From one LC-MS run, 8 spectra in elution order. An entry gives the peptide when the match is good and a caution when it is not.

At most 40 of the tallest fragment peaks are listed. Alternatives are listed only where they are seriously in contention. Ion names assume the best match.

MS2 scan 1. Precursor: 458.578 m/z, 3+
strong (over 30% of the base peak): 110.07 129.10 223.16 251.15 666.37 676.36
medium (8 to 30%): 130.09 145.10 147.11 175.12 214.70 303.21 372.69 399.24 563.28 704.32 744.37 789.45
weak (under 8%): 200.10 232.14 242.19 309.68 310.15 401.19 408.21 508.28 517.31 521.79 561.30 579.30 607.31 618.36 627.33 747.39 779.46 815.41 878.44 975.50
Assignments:
mz,ion
175.12,y1
303.21,y2
399.24,b5
747.39,y6
618.36,y5
627.33,b7
309.68,y5++
517.31,y4
975.50,y8
878.44,y7
Hits:
- KAGAAPMETVDKR [90%]
Calculated mass: 1372.7133 Da | Cleavages seen: 7 of 12 | Species: Mus musculus | Measured neutral mass: 1372.712 Da

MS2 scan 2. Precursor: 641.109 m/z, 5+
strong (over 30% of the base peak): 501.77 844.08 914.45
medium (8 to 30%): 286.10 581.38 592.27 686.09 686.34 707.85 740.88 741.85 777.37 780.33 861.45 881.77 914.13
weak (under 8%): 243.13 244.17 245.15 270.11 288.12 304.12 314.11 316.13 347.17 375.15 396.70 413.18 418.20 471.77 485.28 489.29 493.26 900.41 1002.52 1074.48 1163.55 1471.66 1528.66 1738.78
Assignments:
mz,ion
501.77,y9++
844.08,y24+++
914.45,y26+++ M+1
881.77,y25+++
914.13,y26+++
286.10,b3-H2O
741.85,y13++
777.37,y14++
245.15,y4++
304.12,b3
489.29,y4
396.70,y7++
493.26,y9-NH3++
375.15,b4
1002.52,y9
Hits:
- SSEASPLGGLRPHNASSADSYDPISTDASRR [90%]
Calculated mass: 3200.5083 Da | Cleavages seen: 10 of 30 | Species: Mus musculus | Measured neutral mass: 3200.509 Da

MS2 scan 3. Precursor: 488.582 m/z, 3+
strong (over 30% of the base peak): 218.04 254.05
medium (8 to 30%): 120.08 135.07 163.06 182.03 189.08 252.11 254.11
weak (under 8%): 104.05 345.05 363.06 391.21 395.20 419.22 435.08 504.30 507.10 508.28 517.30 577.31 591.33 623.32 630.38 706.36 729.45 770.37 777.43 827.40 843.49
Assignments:
mz,ion
391.21,y3
591.33,y5
395.20,b4
504.30,y4
706.36,y6
508.28,b5
577.31,b6-H2O
Hits:
- SGHILSYDSLICR [90%]
Calculated mass: 1462.7238 Da | Cleavages seen: 6 of 12 | Species: Mus musculus | Measured neutral mass: 1462.724 Da

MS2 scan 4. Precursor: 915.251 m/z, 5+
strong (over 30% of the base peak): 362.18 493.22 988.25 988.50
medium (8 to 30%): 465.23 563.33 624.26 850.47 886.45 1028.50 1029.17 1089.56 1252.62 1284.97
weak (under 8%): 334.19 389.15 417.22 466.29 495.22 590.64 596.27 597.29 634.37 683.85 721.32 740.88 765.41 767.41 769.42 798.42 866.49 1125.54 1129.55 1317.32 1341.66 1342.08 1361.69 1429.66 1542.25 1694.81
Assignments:
mz,ion
493.22,b4
362.18,b3
563.33,y5
624.26,b5
850.47,y16++
1028.50,y27+++
1089.56,y20++
465.23,a4
596.27,a5
634.37,y6
495.22,int. HEDI
334.19,a3
765.41,y7
1542.25,y27++
721.32,b6
Hits:
- (-17.03)-QHIMMPPPPLQHVPHEHYNQPHEDIRAPPAELSMAPPPPR [90%]
Calculated mass: 4571.2202 Da | Cleavages seen: 10 of 39 | Species: Mus musculus | Measured neutral mass: 4571.219 Da

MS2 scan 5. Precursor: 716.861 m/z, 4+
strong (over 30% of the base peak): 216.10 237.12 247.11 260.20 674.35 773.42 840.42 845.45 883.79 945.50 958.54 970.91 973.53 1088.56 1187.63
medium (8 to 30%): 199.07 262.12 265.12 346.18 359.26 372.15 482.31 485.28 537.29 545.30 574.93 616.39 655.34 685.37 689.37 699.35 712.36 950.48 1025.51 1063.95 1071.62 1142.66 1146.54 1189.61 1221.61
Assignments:
mz,ion
216.10,b2
883.79,y24+++
945.50,y17++
958.54,y8
260.20,y2
845.45,y7
1071.62,y9
712.36,p-H2O++++
1142.66,y10
199.07,b2-NH3
574.93,b16+++
359.26,y3
Hits:
- SQSDGDEKKPGPVMEHALLNDAWVLK [90%]
Calculated mass: 2863.4174 Da | Cleavages seen: 8 of 25 | Species: Mus musculus | Measured neutral mass: 2863.415 Da
Probably co-isolated: GFGFGQGAGALVHSE, charge 2, m/z 717.34; its peaks: b3 262.12, y3 372.15, y6 655.34, y9 840.42, y11 1025.51

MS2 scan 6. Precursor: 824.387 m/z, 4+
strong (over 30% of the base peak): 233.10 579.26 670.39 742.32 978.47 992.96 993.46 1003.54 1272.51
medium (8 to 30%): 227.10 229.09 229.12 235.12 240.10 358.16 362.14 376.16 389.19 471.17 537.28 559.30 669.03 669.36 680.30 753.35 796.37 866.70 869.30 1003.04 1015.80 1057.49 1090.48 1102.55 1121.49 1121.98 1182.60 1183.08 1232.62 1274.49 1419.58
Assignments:
mz,ion
233.10,b2
1003.54,y16++ M+1
978.47,y24+++
1003.04,y16++
669.36,y16+++ M+1
1182.60,y19++
669.03,y16+++
362.14,b3
559.30,y4
Hits:
- TMEPEEDVEDDPKVHLEAKELWDQFHK [60%]
Measured neutral mass: 3293.519 Da
Probably co-isolated: DLEQPSYRYEVSSYTDQFSR, charge 3, m/z 824.04; its peaks: b2 229.12, b3 358.16, y4 537.28, y6 753.35, y9 1090.48

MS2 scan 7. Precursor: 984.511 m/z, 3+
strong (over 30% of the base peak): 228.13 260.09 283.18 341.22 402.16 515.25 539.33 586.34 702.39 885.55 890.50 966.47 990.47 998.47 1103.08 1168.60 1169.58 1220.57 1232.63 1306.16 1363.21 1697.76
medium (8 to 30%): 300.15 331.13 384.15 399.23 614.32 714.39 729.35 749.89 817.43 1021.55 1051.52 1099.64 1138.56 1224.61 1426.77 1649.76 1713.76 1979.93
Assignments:
mz,ion
1306.16,y22++
228.13,b2
341.22,b3
1168.60,y20++
1232.63,y21++
1103.08,y19++
885.55,y8
890.50,y16-H2O++
1021.55,y18++
Hits:
- NLIFQMYDEGEREINITPSLAEKIK [90%]
Calculated mass: 2950.5110 Da | Cleavages seen: 7 of 24 | Species: Mus musculus | Measured neutral mass: 2950.511 Da
Probably co-isolated: SGDAAIVDM(+15.99)VPGKPMCVESFSDYPPLGR, charge 3, m/z 985.47; its peaks: b3 260.09, b4 331.13, b5 402.16, b6 515.25, y5 539.33, b7 614.32, y6 702.39, b8 729.35, y7 817.43, y10 1138.56

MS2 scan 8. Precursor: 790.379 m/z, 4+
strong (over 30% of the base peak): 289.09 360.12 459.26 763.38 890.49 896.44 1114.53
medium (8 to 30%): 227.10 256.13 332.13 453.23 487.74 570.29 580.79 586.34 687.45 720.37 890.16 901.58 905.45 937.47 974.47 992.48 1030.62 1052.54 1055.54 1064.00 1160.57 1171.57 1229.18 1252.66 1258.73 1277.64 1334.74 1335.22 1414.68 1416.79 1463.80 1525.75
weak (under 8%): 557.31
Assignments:
mz,ion
459.26,y4
289.09,b2
360.12,b3
332.13,a3
1055.54,y9-H2O
Hits:
- (+42.01)-MDALTFDDVHVHFTREEWSLLDPSQK [60%]
Measured neutral mass: 3157.487 Da

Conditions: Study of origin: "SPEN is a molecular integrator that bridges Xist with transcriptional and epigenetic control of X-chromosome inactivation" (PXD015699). The sample material stems from Mus musculus. The study asks how the Xist-binding protein SPEN mediates gene silencing during X-chromosome loss of activity in mouse embryos and embryonic stem cells. Proteomics after GFP-trap pull-down from nuclear extracts was used to identify protein partners of SPEN's SPOC domain. Recorded for this sample: material: nuclear extract; extract: GFP-trap immunoprecipitate. Proteolysis: trypsin. Instrument used: Q Exactive HF-X. Fragmentation used: HCD.